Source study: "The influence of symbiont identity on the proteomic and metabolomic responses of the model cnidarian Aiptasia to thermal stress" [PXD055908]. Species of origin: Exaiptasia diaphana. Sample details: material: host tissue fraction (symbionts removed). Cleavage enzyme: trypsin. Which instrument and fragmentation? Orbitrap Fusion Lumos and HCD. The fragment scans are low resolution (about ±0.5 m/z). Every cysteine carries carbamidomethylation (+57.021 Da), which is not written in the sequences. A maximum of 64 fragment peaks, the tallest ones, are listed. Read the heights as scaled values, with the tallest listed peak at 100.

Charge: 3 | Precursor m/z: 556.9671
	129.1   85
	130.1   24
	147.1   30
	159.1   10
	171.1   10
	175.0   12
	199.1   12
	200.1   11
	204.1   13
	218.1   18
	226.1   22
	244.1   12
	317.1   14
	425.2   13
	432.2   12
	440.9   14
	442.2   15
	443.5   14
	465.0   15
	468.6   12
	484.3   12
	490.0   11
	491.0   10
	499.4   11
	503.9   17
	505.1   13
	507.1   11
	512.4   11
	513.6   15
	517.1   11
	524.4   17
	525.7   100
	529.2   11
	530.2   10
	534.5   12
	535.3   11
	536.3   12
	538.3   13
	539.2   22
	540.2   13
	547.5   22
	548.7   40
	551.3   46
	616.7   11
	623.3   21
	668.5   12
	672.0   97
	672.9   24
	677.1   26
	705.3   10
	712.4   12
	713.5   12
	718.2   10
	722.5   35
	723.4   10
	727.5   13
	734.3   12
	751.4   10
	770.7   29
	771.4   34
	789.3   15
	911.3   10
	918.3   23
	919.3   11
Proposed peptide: KPTPGAAKEEEVDVAK (prob. 99%)
Molecular formula: C72H121N19O26
Monoisotopic mass: 1667.8730 Da
Precursor error: +3.9 ppm
Matched intensity: 37%
Cleavages seen: 8 of 15
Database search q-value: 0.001
Source protein: Coronin (A0A913Y1F7)
Protein positions: 425-440
Peak identities:
	129.1   85 [y1-H2O]
	130.1   24 [?]
	147.1   30 [y1]
	159.1   10 [y3++]
	171.1   10 [?]
	175.0   12 [?]
	199.1   12 [?]
	200.1   11 [?]
	204.1   13 [?]
	218.1   18 [y2]
	226.1   22 [b2]
	244.1   12 [?]
	317.1   14 [y3]
	425.2   13 [?]
	432.2   12 [y4]
	440.9   14 [b9++]
	442.2   15 [?]
	443.5   14 [?]
	465.0   15 [?]
	468.6   12 [?]
	484.3   12 [?]
	490.0   11 [?]
	491.0   10 [?]
	499.4   11 [?]
	503.9   17 [?]
	505.1   13 [?]
	507.1   11 [?]
	512.4   11 [?]
	513.6   15 [?]
	517.1   11 [?]
	524.4   17 [?]
	525.7   100 [?]
	529.2   11 [?]
	530.2   10 [?]
	534.5   12 [?]
	535.3   11 [?]
	536.3   12 [?]
	538.3   13 [?]
	539.2   22 [?]
	540.2   13 [?]
	547.5   22 [?]
	548.7   40 [?]
	551.3   46 [precursor-H2O+++]
	616.7   11 [?]
	623.3   21 [b7 or y12++]
	668.5   12 [?]
	672.0   97 [y13++]
	672.9   24 [?]
	677.1   26 [?]
	705.3   10 [?]
	712.4   12 [?]
	713.5   12 [?]
	718.2   10 [?]
	722.5   35 [y14++]
	723.4   10 [?]
	727.5   13 [?]
	734.3   12 [?]
	751.4   10 [b8]
	770.7   29 [?]
	771.4   34 [?]
	789.3   15 [y7]
	911.3   10 [?]
	918.3   23 [y8]
	919.3   11 [y8 M+1]